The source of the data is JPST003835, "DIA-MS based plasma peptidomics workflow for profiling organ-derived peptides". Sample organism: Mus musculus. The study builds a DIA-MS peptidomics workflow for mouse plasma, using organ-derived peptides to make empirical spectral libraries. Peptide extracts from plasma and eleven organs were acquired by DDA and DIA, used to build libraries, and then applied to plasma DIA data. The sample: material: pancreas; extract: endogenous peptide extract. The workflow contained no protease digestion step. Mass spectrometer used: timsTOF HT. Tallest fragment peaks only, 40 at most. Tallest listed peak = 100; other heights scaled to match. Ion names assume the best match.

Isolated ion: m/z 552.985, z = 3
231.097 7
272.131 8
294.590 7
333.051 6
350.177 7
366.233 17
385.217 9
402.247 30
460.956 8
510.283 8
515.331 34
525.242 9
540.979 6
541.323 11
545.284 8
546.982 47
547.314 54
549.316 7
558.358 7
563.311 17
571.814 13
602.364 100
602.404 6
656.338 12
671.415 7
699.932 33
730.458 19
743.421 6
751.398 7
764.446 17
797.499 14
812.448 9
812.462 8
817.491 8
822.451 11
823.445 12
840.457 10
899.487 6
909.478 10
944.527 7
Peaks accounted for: y3 402.25, y4 515.33, y5 602.36, y6 730.46, y7 817.49, y12 2+ 671.42, y13 2+ 699.93, y14 2+ 764.45, b5 2+ 272.13, b6 656.34, b7 2+ 385.22, b8 840.46, b11 2+ 571.81, b5-H2O 525.24, b8-H2O 822.45, b9-H2O 909.48, a2 231.10, a8 812.46, prec-H2O 3+ 546.98, prec-NH3 3+ 547.31
Hits:
* EEGARLLASKSLLNR (almost certain)
Modifications: none
Calculated monoisotopic mass: 1655.9319 Da
Protein match: Translocon-associated protein subunit beta (Ssr2, Q9CPW5)
Position in protein: 18-32
Taxon: Mus musculus
Order not shown by the fragments: A4-R5, L13-R15